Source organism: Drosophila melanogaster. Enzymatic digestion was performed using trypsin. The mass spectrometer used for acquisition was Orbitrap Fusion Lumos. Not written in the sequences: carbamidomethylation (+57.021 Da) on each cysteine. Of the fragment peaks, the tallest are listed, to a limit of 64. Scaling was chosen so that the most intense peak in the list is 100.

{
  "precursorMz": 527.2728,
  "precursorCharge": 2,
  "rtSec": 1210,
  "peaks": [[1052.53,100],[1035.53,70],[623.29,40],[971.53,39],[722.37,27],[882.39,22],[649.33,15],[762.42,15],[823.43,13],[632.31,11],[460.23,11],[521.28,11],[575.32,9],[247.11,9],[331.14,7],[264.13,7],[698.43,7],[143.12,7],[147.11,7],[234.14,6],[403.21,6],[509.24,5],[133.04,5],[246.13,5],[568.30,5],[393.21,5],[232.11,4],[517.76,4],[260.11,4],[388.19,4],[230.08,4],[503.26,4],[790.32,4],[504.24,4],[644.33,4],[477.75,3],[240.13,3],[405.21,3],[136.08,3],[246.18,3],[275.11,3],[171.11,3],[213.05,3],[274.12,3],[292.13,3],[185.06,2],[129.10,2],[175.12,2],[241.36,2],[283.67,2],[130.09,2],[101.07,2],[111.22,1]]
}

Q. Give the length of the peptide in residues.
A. Peptide length = 8 residues.

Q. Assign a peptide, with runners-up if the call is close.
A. QYLQQM(ox)VK - confident

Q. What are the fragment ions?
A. a1 (101.07), y1-H2O (129.10), y1-NH3 (130.09), Imm-Y (136.08), y1 (147.11), y2 (246.18), a2 (264.13), b2-H2O (274.12), b2-NH3 (275.11), b2 (292.13), b3-NH3 (388.19), y3 (393.21), b3 (405.21), y4-H2O (503.26), y4-NH3 (504.24), y4 (521.28), y5-NH3 (632.31), y5 (649.33), y6 (762.42)

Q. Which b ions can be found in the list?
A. b2 and b3.

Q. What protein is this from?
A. Nucleosome assembly protein NAP-1 (Nap1, Q24150), residues 40 to 47.

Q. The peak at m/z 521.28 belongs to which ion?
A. The peak at m/z 521.28 is the ion y4, which here means the last 4 residues (QMVK), charge 1+.